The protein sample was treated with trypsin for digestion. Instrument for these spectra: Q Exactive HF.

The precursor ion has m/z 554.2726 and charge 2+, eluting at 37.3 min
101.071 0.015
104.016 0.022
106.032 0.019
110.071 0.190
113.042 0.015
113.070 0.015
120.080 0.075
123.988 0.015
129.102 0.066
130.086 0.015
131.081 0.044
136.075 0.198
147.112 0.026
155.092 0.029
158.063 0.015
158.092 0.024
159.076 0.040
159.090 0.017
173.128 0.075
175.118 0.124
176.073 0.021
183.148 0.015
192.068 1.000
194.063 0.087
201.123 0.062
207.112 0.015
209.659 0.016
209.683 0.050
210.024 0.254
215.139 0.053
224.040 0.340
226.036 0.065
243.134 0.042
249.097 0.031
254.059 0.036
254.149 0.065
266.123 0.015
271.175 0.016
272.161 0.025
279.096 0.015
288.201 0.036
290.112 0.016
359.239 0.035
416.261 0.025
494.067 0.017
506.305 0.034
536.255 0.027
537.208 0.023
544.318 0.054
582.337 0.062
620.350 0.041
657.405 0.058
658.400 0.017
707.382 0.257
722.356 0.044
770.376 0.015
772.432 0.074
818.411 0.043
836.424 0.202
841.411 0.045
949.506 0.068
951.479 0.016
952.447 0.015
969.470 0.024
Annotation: 175.118 y1 +R, 288.201 y2 +L, 416.261 y3 +Q, 544.318 y4 +Q, 657.405 y5 +L, 772.432 y6 +D, 158.092 y1-NH3, 271.175 y2-NH3, 101.071 immonium Q, 136.075 immonium Y
Candidates: {"N(+0.98)GYDLQQLR": "85%"}
Mods: deamidation on N1
Calculated monoisotopic mass: 1106.5356 Da
Precursor mass error: -4.5 ppm
Explained intensity: 14%
Bonds covered: 6 of 8
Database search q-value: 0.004